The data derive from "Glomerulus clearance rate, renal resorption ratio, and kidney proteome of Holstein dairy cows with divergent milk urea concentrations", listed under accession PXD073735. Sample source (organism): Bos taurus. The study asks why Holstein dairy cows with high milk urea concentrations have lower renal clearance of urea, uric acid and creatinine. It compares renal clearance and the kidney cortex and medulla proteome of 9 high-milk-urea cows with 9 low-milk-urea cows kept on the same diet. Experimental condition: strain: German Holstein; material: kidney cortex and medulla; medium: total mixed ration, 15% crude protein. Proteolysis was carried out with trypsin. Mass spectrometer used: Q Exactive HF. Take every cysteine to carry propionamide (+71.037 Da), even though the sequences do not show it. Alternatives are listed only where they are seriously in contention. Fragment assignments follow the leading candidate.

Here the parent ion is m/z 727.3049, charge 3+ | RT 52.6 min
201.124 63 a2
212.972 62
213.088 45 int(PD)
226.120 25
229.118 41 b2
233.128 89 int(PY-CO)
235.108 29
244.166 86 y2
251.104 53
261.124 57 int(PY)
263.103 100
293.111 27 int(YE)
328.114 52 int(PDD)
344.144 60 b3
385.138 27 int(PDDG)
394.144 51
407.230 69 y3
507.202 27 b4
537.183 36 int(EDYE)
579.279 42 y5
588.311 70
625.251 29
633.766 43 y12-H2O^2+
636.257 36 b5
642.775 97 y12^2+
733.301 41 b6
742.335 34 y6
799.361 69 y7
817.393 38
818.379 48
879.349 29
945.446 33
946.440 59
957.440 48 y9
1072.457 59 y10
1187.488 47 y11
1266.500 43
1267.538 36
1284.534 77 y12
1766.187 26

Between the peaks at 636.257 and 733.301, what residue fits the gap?
The peaks are 97.044 apart, matching proline (P) with residue mass 97.053.

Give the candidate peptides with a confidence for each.
VEDYEPYPDDGTGYGDYPK (confidence 99%)

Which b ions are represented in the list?
b2, b3, b4, b5 and b6.